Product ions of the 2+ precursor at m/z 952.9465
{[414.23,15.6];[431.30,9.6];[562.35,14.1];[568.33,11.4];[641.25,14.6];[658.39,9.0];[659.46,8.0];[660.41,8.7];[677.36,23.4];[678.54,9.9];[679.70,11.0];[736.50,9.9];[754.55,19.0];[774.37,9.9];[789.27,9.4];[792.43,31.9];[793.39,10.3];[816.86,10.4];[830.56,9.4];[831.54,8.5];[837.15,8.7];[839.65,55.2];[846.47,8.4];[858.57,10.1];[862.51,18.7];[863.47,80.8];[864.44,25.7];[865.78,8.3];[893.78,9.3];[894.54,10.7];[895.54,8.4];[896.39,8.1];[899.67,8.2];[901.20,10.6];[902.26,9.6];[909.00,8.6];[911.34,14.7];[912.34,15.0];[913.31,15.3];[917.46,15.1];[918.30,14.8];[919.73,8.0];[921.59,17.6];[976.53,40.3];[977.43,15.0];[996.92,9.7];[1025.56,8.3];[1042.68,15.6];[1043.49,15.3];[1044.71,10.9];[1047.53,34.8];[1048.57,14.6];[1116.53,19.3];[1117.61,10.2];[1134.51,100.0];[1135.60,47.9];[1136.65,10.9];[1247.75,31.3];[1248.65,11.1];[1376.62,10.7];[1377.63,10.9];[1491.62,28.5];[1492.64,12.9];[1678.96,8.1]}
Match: NLWDEISAIADDDKDGK (very strong, 99%)
Error: -0.8 ppm | Explained intensity: 67% | Backbone bonds with an ion: 11 of 16 | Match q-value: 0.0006 | Protein match: GH15296p (Scp1, Q8MSI2) | Position in protein: 60-76 | Protein's organism: Drosophila melanogaster | Observed mass: 1903.878 Da
Fragment assignments: y5 = 562.35; y6 = 677.36; y7 = 792.43; y8 = 863.47; y9 = 976.53; y10 = 1047.53; y11 = 1134.51; y12 = 1247.75; y13 = 1376.62; y14 = 1491.62; y15^2 = 839.65; b3 = 414.23; b5 = 658.39; b7 = 858.57; b9 = 1042.68; y6-17 = 660.41; y7-18 = 774.37; y11-18 = 1116.53; b5-17 = 641.25; b9-17 = 1025.56; y15-18^2 or a7 = 830.56; y6 M+1 = 678.54; y7 M+1 = 793.39; y8 M+1 = 864.44; y9 M+1 = 977.43; y10 M+1 = 1048.57; y11-18 M+1 = 1117.61; y11 M+1 = 1135.60; y12 M+1 = 1248.65; y13 M+1 = 1377.63; y14 M+1 = 1492.64

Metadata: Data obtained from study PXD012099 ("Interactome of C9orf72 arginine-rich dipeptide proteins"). organism=Drosophila melanogaster. Sample conditions: material: brain (adult neurons); genotype: elavGS-driven polyPR (90-100 repeats) with GSTAP tag; treatment: bait: polyPR; extract: tandem affinity purification (GSTAP). Proteolytic enzyme: trypsin. MS2 spectra: CID, acquired on LTQ Orbitrap Velos. Fragment masses are of low resolution, good to about 0.5 m/z.